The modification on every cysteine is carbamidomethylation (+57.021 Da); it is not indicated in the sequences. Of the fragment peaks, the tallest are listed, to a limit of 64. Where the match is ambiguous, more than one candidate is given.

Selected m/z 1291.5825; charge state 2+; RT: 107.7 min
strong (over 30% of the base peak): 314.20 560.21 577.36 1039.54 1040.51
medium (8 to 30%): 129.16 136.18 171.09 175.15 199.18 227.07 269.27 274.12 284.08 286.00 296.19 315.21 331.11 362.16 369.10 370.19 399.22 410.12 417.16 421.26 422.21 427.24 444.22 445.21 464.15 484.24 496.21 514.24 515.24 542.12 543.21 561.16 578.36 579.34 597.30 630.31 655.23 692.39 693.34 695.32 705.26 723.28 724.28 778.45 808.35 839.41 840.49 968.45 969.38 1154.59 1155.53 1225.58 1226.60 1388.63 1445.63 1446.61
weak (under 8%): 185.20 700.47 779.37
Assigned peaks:
- y1, 175.15
- y2, 274.12
- y3, 421.26
- y5, 577.36
- y6, 692.39
- y7, 839.41
- y8, 968.45
- y9, 1039.54
- y10, 1154.59
- y11, 1225.58
- y12, 1388.63
- y13, 1445.63
- y13^2, 723.28
- b2, 171.09
- b3, 284.08
- b6, 597.30
- a7, 700.47
- imm(Y), 136.18
- y5 isotope, 578.36
- y7 isotope, 840.49
- y10 isotope, 1155.53
- y11 isotope, 1226.60
- y13 isotope, 1446.61
Peptide call: LGLPTDMDYMGYADAEFDGVFVR 0.99
PTMs: none | Molecular formula: C116H168N26O37S2 | Precursor error: -0.0 ppm | Intensity explained: 44% | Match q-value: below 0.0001 | Protein match: Aminomethyltransferase (gcvT, I7GD70) | Protein positions: 161-183 | Species: Mycolicibacterium smegmatis

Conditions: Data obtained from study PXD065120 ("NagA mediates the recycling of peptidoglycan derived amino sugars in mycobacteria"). This sample is of Mycolicibacterium smegmatis origin. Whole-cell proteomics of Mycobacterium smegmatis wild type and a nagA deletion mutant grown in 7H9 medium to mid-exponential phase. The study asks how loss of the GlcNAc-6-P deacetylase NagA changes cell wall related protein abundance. Recorded for this sample: material: whole cells; medium: Middlebrook 7H9; time: mid-exponential phase (OD600 0.8); genotype: nagA deletion mutant. The digesting enzyme was trypsin. The instrument in this experiment was Orbitrap Fusion. Fragments were measured at unit resolution, so match them within 0.5 m/z.